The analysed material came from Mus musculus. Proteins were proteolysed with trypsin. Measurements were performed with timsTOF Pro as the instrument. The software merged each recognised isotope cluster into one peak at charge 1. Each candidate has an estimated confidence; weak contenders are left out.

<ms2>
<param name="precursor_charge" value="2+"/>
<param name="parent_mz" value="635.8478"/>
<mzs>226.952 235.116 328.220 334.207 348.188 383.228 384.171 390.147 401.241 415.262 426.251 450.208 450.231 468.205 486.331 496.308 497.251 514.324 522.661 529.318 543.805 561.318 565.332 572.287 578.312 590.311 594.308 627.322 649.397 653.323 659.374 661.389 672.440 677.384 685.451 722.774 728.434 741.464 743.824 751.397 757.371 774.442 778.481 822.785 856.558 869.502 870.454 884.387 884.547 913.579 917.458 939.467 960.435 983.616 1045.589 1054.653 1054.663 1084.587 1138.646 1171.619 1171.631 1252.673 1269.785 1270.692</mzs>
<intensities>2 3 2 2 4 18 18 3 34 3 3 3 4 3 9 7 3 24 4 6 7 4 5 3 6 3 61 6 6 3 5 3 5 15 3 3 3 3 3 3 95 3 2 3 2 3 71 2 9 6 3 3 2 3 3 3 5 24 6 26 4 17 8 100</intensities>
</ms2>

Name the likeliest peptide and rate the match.
1) VSK(hib)IYPLPHM - 90%

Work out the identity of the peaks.
y3+ +PHM: 384.171
y4+ +L: 497.251
y5+ +P: 594.308
y6+ +Y: 757.371
y7+ +I: 870.454
y8+ +K(hib): 1084.587
y9+ +S: 1171.619
b3+ +VSK(hib): 401.241
b4+ +I: 514.324
b5+ +Y: 677.384
b6+ +P: 774.442
b9++ +LPH: 561.318
b3-H2O+: 383.228
b4-H2O+: 496.308
b5-H2O+: 659.374
a4+: 486.331
a5+: 649.397
parent+: 1270.692

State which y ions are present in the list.
y3, y4, y5, y6, y7, y8 and y9.

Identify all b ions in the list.
b3, b4, b5, b6 and b9.